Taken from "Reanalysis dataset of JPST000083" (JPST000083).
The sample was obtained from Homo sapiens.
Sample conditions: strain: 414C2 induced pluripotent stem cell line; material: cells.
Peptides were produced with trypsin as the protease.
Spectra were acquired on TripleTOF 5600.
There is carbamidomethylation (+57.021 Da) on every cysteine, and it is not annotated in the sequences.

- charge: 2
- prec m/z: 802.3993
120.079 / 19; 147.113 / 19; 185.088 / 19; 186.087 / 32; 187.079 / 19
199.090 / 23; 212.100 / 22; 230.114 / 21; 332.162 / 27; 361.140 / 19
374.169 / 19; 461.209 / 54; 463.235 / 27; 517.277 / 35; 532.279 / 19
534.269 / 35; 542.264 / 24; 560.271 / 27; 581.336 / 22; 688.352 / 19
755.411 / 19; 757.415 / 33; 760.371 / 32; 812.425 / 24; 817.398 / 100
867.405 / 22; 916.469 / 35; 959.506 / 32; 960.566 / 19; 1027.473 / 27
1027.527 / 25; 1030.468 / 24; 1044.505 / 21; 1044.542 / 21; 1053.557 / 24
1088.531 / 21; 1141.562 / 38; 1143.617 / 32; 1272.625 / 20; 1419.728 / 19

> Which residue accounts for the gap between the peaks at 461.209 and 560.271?
The spacing of 99.062 matches valine (V), whose residue mass is 99.068.

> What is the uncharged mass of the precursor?
That works out to 1602.784 Da: (m/z − 1.00728) × 2.

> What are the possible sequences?
#1 SPFEVQVGPEAGMQK, near certain

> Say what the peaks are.
mz,ion
120.079,F immonium
147.113,y1
332.162,b3
461.209,b4
463.235,y4
532.279,a5
534.269,y5
542.264,b5-H2O
560.271,b5
760.371,y7
817.398,y8
916.469,y9
1027.473,y10-NH3
1044.505,y10
1141.562,b11
1272.625,y12

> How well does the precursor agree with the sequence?
The calculated m/z is 802.3929, so the error is +8.0 ppm.

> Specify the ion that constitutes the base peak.
Ion: y8. m/z: 817.398. Corresponds to the last 8 residues (GPEAGMQK), charge 1+.

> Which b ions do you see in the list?
b3, b4, b5 and b11.

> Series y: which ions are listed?
y1, y4, y5, y7, y8, y9, y10 and y12.